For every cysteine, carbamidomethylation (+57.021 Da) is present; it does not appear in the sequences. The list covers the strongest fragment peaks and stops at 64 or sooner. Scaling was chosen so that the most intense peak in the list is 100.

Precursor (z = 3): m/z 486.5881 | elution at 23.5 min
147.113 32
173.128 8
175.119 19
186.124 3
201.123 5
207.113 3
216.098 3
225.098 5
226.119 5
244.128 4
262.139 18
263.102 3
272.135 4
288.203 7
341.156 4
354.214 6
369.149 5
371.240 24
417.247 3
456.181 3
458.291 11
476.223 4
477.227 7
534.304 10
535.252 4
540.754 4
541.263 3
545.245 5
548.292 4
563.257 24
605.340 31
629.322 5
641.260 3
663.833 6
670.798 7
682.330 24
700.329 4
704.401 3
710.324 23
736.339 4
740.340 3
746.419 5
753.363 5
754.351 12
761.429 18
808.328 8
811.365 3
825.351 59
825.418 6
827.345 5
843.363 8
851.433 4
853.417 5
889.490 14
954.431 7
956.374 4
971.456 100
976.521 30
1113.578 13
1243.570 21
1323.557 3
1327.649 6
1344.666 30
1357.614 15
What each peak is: 175.119 [y1 +R], 371.240 [y3 +PV], 186.124 [y3++], 534.304 [y4 +Y], 605.340 [y5 +A], 761.429 [y7 +GV], 889.490 [y8 +Q], 976.521 [y9 +S], 1113.578 [y10 +H], 629.322 [y12++ +GS], 1344.666 [y13 +S], 201.123 [b2 +LS], 754.351 [b8], 853.417 [b9 +V], 354.214 [y3-NH3], 548.292 [y10-H2O++], 1327.649 [y13-NH3], 663.833 [y13-H2O++], 736.339 [b8-H2O], 535.252 [b11-H2O++], 173.128 [a2], 825.418 [a9], 369.149 [int SGSH]
Call: LSGSHSQGVAYPVR
Confidence: confident
Modifications: none
Elemental formula: C63H100N20O20
Calculated mass: 1456.7423 Da
Precursor mass error: +0.1 ppm
Intensity explained: 36%
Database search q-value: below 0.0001
Protein match: Basement membrane-specific heparan sulfate proteoglycan core protein (HSPG2, P98160)
Position in protein: 2524-2537
Taxon: Homo sapiens
Observed mass: 1456.742 Da
Probable second peptide in the scan: RDFGSFDK, 2+, precursor 486.23. Ions: 147.113 [y1], 262.139 [y2], 272.135 [b2], 476.223 [b4], 563.257 [b5], 700.329 [y6], 710.324 [b6], 825.351 [b7]

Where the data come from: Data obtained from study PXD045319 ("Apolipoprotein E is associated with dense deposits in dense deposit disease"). Material from Homo sapiens was analysed. Experimental condition: material: laser-microdissected glomeruli (FFPE kidney biopsy); clinical group: C3 glomerulonephritis. The proteins were cleaved with trypsin.